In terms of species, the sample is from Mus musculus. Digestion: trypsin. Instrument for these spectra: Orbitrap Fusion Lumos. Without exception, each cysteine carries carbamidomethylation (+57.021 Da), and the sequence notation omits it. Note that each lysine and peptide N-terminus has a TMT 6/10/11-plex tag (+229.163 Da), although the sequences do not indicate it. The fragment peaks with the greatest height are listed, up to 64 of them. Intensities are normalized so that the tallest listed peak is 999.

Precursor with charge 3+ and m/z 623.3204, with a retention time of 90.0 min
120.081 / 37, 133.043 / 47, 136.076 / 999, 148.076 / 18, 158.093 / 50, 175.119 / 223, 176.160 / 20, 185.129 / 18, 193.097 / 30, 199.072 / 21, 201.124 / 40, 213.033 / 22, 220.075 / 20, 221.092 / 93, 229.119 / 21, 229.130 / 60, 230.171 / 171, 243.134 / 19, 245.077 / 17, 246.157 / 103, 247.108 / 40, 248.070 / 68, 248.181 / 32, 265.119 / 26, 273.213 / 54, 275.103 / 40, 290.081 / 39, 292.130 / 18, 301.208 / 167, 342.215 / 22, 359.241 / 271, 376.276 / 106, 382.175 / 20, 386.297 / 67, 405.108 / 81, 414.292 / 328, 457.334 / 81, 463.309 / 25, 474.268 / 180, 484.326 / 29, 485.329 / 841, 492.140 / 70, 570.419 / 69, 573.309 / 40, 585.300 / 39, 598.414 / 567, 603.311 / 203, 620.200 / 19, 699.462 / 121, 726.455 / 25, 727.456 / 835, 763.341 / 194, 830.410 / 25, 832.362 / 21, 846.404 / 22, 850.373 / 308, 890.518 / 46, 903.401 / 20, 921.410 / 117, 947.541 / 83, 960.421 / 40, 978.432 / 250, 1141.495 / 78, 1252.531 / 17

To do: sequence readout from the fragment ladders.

Precursor record: m/z 623.3204 | charge 3+ | neutral mass 1866.939 Da.

The y series is read from the C-terminus and starts from water plus a proton (19.018):
y1 175.119: +156.101 = R
y2 246.157: +71.038 = A
y3 359.241: +113.084 = L/I
y4 474.268: +115.027 = D
y5 603.311: +129.043 = E
y6 763.341: +160.030 = C(+57.02)
y7 850.373: +87.032 = S
y8 921.410: +71.037 = A
y9 978.432: +57.022 = G
y10 1141.495: +163.063 = Y
Difference between MH+ and the last y ion: 726.45 = a gap of unknown composition

Stepping through the b ions from the N-terminus, beginning from a proton (1.007):
b1 301.208: +300.201 = A with the terminal +229.16
b2 414.292: +113.084 = L/I
b3 485.329: +71.037 = A
b4 598.414: +113.085 = L/I
b5 727.456: +129.042 = E
b6 890.518: +163.062 = Y
b7 947.541: +57.023 = G

The spectrum matches ALALEYGASCEDIAR, whose calculated mass is 1866.935 Da. The mass differences alone cannot distinguish L from I.

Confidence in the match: firm
What each peak is: Imm-C(cam) 133.043, Imm-Y 136.076, y(1)-NH3 158.093, y(1) 175.119, internal-LA 185.129, internal-YG-CO 193.097, internal-DI-CO 201.124, internal-SC-CO 220.075, internal-YG 221.092, internal-DI 229.119, y(2)-NH3 229.130, intact tag 230.171, internal-LE 243.134, internal-ED 245.077, y(2) 246.157, internal-SC 248.070, a(1) 273.213, internal-CE 290.081, internal-YGA 292.130, b(1) 301.208, y(3)-NH3 342.215, y(3) 359.241, y(6)++ 382.175, a(2) 386.297, internal-CED 405.108, b(2) 414.292, a(3) 457.334, y(4) 474.268, b(3) 485.329, internal-SCED 492.140, a(4) 570.419, y(5)-H2O 585.300, b(4) 598.414, y(5) 603.311, a(5) 699.462, b(5) 727.456, y(6) 763.341, y(7)-H2O 832.362, y(7) 850.373, b(6) 890.518, y(8)-H2O 903.401, y(8) 921.410, b(7) 947.541, y(9)-H2O 960.421, y(9) 978.432, y(10) 1141.495, y(11)-H2O 1252.531